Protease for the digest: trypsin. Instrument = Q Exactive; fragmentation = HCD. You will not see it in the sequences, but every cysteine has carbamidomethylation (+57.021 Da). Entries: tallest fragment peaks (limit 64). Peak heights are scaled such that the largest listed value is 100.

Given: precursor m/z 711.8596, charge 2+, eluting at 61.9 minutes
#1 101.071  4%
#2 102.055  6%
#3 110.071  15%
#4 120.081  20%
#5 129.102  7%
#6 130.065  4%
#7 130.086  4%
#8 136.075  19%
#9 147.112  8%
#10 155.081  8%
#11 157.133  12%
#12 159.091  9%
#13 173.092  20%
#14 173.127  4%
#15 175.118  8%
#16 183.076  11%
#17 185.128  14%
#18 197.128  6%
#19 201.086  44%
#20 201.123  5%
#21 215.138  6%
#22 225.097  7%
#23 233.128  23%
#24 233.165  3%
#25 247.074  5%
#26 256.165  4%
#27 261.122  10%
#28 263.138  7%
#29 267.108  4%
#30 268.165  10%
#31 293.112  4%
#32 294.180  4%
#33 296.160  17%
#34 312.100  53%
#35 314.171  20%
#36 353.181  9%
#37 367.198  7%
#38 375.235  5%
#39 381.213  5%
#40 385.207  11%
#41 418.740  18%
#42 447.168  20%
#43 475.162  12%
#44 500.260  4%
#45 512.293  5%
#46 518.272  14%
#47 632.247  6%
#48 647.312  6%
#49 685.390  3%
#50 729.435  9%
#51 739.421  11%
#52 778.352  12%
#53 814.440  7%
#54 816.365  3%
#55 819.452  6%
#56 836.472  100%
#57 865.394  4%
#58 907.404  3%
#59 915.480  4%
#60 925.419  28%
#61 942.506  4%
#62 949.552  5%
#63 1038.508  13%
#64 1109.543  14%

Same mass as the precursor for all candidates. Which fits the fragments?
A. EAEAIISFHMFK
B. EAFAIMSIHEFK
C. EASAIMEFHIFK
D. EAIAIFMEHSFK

D = EAIAIFMEHSFK. Matched b and y ions by option: 3 for A, 3 for B, 3 for C and 12 for D.

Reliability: high
Peak identities: a1 102.055, immonium H 110.071, immonium F 120.081, y1-H2O 129.102, y1-NH3 130.086, y1 147.112, a2 173.092, b2-H2O 183.076, b2 201.086, AIA internal 256.165, y2 294.180, b3-H2O 296.160, b3 314.171, b4-H2O 367.198, y3 381.213, b4 385.207, y4-H2O 500.260, y4 518.272, y5 647.312, y6 778.352, y7-H2O 907.404, y7 925.419, y8 1038.508, y9 1109.543